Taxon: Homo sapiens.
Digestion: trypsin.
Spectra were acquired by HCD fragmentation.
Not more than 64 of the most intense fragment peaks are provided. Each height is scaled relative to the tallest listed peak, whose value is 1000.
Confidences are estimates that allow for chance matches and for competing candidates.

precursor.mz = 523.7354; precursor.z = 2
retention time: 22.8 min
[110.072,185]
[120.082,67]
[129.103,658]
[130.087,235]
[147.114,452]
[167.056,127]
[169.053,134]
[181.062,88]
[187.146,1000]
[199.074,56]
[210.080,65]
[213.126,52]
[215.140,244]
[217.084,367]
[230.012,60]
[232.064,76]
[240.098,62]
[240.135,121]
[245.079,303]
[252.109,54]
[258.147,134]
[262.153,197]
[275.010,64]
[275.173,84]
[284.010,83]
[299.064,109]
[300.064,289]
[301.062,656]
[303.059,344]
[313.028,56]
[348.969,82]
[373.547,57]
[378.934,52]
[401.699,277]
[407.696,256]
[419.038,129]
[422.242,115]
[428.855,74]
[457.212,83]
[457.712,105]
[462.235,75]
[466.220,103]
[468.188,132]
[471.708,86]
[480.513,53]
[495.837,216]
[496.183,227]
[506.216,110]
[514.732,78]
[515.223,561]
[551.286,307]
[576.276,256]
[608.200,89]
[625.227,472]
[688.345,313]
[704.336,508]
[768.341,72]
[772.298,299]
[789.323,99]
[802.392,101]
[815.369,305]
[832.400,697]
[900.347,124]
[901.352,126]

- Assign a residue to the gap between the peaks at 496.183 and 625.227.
  The gap comes to 129.044. The residue that fits is glutamate (E), residue mass 129.043.

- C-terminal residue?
  Lysine, written K.

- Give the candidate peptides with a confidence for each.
  DENHEFQK
Confidence in the match: 0.99
Competing matches: none

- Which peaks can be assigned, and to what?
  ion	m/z
imm. H	110.072
imm. F	120.082
y1-H2O	129.103
y1-NH3	130.087
y1	147.114
a2	217.084
b2	245.079
y2-NH3	258.147
y2	275.173
y6 2+	401.699
y3	422.242
y7-H2O 2+	457.212
y7-NH3 2+	457.712
y7 2+	466.220
a4	468.188
b4	496.183
p-H2O 2+	514.732
p-NH3 2+	515.223
y4	551.286
b5-NH3	608.200
b5	625.227
y5	688.345
b6	772.298
y6	802.392
b7	900.347
b7 isotope	901.352